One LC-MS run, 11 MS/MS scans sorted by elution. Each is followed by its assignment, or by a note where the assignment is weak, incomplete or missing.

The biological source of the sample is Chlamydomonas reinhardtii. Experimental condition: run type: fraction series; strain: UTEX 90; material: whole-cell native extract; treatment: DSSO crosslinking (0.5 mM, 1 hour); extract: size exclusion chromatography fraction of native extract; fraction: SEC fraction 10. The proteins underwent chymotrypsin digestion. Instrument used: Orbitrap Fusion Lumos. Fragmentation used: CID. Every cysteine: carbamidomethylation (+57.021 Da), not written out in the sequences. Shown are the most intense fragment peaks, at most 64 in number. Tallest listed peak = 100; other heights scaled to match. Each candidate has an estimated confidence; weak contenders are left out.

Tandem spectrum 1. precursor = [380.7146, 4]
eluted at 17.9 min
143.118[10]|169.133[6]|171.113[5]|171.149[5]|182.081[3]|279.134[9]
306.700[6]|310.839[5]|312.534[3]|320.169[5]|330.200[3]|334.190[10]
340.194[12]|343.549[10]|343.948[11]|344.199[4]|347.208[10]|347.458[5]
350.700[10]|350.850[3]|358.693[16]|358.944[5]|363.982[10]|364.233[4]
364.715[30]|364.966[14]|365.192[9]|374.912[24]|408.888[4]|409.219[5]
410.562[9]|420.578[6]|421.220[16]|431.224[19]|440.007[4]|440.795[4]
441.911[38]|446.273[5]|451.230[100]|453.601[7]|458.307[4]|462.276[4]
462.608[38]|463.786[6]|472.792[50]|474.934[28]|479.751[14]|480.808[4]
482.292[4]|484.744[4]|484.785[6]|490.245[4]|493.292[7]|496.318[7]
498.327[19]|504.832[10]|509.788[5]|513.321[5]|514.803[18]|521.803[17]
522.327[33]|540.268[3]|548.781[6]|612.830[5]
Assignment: PVVKQNLM[Oxidation]GKSRF
Confidence: weak
Fragment ions: 169.133 = a2, 364.715 = precursor-CH4SO++++, 364.966 = precursor-CH4SO++++ isotope, 408.888 = y10+++, 409.219 = y3, 441.911 = y11+++, 474.934 = y12+++, 540.268 = y9-NH3++, 548.781 = y9++, 612.830 = y10++

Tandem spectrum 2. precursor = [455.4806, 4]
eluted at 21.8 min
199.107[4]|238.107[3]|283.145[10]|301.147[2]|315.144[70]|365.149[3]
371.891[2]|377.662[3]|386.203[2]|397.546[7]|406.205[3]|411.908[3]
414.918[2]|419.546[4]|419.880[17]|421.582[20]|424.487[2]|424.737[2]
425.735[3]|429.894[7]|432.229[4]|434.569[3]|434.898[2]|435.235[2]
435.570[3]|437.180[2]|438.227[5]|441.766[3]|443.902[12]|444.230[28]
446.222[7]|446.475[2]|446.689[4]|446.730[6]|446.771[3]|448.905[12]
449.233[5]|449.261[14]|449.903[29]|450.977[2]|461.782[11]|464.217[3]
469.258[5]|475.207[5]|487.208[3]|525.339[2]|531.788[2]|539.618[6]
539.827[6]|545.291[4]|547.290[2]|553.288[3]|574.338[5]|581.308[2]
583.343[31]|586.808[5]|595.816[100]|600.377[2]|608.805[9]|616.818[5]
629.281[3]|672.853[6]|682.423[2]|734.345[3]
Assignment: NRGM[Oxidation]PGPGERIATGRSF
Confidence: weak
Fragment ions: 238.107 = b4++, 315.144 = b6++, 397.546 = y11+++, 448.905 = y13+++, 450.977 = precursor-H2O++++, 475.207 = b4, 547.290 = y10++, 586.808 = y11-H2O++, 595.816 = y11++, 629.281 = b6, 672.853 = y13++

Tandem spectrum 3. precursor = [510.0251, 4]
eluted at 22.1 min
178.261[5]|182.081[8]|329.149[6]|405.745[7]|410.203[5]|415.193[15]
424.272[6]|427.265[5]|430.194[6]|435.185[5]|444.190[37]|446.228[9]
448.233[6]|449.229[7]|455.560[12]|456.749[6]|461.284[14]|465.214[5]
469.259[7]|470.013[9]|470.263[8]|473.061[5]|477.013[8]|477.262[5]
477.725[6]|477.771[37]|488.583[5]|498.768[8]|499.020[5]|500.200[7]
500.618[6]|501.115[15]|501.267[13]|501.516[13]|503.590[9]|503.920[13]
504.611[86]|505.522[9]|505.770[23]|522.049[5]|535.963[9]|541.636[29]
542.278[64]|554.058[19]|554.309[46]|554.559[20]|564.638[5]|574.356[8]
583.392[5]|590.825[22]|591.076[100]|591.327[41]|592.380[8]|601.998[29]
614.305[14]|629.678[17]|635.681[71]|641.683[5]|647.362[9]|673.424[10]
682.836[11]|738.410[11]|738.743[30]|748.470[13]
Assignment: REEGRLINDGSHVKVITN
Confidence: strong
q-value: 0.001 | Specificity: one end was not made by the enzyme
Fragment ions: 405.745 = y7++, 415.193 = b3, 455.560 = b12+++, 469.259 = y9-NH3++, 477.771 = y9++, 488.583 = b13+++, 505.522 = precursor-H2O++++, 505.770 = precursor-NH3++++, 541.636 = y15+++, 542.278 = b9++, 574.356 = y5, 601.998 = b16+++, 614.305 = b11++, 635.681 = b17+++, 673.424 = y6, 682.836 = b12++

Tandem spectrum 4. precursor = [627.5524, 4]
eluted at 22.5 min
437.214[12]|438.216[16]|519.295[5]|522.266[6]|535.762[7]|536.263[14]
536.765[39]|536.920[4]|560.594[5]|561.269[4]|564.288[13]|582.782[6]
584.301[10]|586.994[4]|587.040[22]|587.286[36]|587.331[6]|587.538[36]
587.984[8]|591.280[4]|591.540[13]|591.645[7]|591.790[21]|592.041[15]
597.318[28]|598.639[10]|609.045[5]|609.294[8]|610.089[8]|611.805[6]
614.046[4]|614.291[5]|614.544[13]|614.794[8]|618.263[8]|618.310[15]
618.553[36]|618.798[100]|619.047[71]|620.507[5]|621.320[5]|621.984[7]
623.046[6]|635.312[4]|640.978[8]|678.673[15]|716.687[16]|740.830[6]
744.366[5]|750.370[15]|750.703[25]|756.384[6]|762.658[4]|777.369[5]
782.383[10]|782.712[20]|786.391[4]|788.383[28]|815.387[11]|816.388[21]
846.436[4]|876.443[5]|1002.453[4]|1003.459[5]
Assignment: GSNTNLQLAKGTDEDDETVPKKM[Oxidation]
Confidence: moderate
Fragment ions: 519.295 = y4, 536.920 = y14+++, 560.594 = y15+++, 584.301 = b12-H2O++, 591.540 = y21++++, 591.790 = y21++++ isotope, 592.041 = y21++++ 2nd isotope, 623.046 = precursor-H2O++++, 640.978 = y17+++, 678.673 = y18+++, 716.687 = y19+++, 740.830 = y13++, 750.370 = y20+++, 750.703 = y20+++ isotope, 788.383 = y21+++

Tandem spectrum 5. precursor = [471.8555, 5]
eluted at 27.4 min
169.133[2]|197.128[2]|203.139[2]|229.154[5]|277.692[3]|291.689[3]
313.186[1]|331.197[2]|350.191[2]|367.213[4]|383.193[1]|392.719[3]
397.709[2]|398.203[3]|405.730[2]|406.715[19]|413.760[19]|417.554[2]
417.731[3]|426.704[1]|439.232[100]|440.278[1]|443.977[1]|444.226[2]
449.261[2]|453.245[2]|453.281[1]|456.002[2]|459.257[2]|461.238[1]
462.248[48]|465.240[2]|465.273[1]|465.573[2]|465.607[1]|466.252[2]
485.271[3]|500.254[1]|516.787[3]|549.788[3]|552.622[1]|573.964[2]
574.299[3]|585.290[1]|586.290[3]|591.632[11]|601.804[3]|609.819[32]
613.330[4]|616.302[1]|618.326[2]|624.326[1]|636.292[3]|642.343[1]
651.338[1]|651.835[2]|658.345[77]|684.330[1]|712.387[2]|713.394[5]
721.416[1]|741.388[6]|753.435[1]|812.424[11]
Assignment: NVRVLPGHTPGQVVEHM[Oxidation]QRAL picked at isotope +1
Confidence: very weak
Fragment ions: 203.139 = y2, 291.689 = b5++, 500.254 = y8++, 549.788 = y9++, 591.632 = y16+++

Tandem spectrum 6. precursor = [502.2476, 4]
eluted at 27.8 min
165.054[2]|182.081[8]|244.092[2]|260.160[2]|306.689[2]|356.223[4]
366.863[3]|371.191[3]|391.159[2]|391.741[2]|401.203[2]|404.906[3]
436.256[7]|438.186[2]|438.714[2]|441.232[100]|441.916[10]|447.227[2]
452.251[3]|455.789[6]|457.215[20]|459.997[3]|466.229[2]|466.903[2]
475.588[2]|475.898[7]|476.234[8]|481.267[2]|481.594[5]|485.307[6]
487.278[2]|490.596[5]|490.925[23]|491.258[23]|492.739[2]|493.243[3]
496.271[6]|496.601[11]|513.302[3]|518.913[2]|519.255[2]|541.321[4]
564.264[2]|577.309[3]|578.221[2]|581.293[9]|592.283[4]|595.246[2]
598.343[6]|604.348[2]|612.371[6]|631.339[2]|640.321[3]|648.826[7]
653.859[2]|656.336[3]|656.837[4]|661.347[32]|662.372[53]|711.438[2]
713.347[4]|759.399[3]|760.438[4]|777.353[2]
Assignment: AAVACRRPDADLEEAKAY
Confidence: strong
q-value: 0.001 | Specificity: one end was not made by the enzyme
Fragment ions: 182.081 = y1, 452.251 = y4, 475.898 = b13+++, 476.234 = b13+++ isotope, 518.913 = b14+++, 564.264 = y5-NH3, 581.293 = y5, 592.283 = b11++, 648.826 = b12++, 713.347 = b13++

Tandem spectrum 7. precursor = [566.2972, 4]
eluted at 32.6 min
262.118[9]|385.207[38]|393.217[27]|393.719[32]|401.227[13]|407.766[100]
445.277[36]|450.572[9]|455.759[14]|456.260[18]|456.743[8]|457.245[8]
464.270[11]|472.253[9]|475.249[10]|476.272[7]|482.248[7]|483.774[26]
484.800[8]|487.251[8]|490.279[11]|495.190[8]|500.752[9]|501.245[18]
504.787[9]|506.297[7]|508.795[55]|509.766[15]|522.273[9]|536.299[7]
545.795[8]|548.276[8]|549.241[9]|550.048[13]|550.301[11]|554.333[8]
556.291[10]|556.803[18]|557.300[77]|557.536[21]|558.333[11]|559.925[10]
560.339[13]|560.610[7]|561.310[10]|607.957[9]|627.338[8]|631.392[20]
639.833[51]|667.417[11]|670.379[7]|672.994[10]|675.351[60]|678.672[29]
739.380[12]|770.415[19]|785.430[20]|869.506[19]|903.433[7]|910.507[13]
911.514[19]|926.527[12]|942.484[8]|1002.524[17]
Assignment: VKLVDDNQAM[Oxidation]ANESRKIKW picked at isotope +1
Confidence: strong
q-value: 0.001
Fragment ions: 450.572 = y11+++, 456.743 = b8++, 457.245 = b8++ isotope, 550.048 = precursor-CH4SO++++, 550.301 = precursor-CH4SO++++ isotope, 607.957 = y15+++, 639.833 = y10++, 670.379 = b6, 675.351 = y11++, 678.672 = y17+++, 739.380 = y12++

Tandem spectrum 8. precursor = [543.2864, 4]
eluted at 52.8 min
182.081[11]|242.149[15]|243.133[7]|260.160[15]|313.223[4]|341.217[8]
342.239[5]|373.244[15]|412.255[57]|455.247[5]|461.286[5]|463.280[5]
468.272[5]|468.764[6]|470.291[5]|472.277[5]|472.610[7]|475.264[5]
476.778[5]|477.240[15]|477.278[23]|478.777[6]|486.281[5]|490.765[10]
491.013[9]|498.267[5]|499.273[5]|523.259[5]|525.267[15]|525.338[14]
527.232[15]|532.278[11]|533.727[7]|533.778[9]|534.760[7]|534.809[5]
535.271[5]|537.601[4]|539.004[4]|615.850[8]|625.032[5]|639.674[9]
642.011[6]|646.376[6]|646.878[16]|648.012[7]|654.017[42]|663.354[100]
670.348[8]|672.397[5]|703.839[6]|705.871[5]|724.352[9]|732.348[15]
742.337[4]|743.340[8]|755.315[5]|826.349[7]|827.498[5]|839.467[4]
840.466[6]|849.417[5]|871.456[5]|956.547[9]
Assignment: RSVVSIPHGPSIIAARDCAY picked at isotope +1
Confidence: weak
Fragment ions: 182.081 = y1, 472.277 = b14+++, 472.610 = b14+++ isotope, 615.850 = b12++, 639.674 = b18+++, 663.354 = b19+++, 672.397 = b13++, 755.315 = y6, 826.349 = y7

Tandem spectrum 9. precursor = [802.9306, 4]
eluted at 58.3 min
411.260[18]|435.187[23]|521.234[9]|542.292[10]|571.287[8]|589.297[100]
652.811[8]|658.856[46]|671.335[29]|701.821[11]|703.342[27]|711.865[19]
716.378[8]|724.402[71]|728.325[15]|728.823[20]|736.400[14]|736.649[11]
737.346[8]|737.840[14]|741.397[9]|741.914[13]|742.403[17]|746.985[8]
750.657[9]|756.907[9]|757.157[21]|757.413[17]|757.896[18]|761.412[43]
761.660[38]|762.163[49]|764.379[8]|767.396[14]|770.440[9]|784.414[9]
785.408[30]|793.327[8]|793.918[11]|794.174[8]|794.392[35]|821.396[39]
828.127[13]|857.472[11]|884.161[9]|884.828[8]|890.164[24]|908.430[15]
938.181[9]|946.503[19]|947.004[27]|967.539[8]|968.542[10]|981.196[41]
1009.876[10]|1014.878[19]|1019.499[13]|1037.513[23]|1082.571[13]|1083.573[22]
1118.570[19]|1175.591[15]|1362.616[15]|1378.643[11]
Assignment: ARLANVPVAATHDPKATKETVPTLSVSGETF picked at isotope +1
Confidence: strong
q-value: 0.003
Fragment ions: 411.260 = int(VPTL), 435.187 = y4-H2O, 658.856 = b13++, 724.402 = b21+++, 821.396 = y8-H2O, 828.127 = b24+++, 857.472 = b17++, 890.164 = b26+++, 938.181 = b28+++, 946.503 = y18++, 947.004 = y18++ isotope, 981.196 = b29+++, 1014.878 = b30+++, 1019.499 = y10-H2O, 1037.513 = y10, 1118.570 = y11-H2O

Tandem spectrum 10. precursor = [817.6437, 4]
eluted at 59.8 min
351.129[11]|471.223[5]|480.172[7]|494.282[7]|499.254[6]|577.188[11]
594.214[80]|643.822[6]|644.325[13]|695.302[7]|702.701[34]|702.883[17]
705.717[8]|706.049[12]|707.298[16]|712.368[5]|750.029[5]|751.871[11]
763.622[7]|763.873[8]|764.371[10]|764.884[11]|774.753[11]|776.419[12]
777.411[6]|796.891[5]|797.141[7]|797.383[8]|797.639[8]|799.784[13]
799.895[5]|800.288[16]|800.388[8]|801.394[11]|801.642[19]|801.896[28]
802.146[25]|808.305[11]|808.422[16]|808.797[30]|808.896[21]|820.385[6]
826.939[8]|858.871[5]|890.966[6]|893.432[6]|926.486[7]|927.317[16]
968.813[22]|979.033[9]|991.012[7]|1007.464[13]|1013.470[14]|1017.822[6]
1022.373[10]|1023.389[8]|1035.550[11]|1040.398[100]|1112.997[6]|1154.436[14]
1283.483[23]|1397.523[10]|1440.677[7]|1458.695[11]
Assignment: TNM[Oxidation]PADHFQEVEAQTFPGREHSEGVKVPL picked at isotope +1
Confidence: strong
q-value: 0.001
Fragment ions: 702.883 = y13++, 763.622 = y27++++, 763.873 = y27++++ isotope, 776.419 = y14++, 801.394 = precursor-CH4SO++++, 801.642 = precursor-CH4SO++++ isotope, 801.896 = precursor-CH4SO++++ 2nd isotope, 802.146 = precursor-CH4SO++++ 3rd isotope, 826.939 = y15++, 890.966 = y16++, 926.486 = y17++, 968.813 = y26+++, 991.012 = y18++, 1013.470 = b27+++, 1017.822 = y27+++

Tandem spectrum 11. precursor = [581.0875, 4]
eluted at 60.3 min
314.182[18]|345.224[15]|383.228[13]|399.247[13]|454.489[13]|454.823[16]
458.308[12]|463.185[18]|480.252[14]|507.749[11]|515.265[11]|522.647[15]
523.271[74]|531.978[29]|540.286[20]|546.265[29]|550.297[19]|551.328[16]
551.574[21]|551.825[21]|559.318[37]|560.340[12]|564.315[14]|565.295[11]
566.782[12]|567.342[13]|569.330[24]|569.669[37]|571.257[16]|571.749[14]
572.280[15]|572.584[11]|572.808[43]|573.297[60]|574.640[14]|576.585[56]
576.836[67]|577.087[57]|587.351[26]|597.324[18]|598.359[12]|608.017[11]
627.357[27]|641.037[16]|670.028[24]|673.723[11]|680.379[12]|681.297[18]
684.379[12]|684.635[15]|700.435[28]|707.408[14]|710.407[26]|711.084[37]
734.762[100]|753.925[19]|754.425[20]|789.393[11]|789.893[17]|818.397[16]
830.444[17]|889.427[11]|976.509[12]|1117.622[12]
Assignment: IAVKGEAKPTDKEIIIDVPLAT
Confidence: strong
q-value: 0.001 | Specificity: one end was not made by the enzyme
Fragment ions: 383.228 = y4-H2O, 399.247 = b8++, 531.978 = b15+++, 569.669 = b16+++, 576.585 = precursor-H2O++++, 576.836 = precursor-NH3++++, 577.087 = precursor-NH3++++ isotope, 597.324 = y6-H2O, 598.359 = b6, 608.017 = b17+++, 641.037 = b18+++, 684.379 = b13++, 710.407 = y7-H2O, 711.084 = b20+++, 734.762 = b21+++, 753.925 = y14-H2O++, 754.425 = y14-H2O++ isotope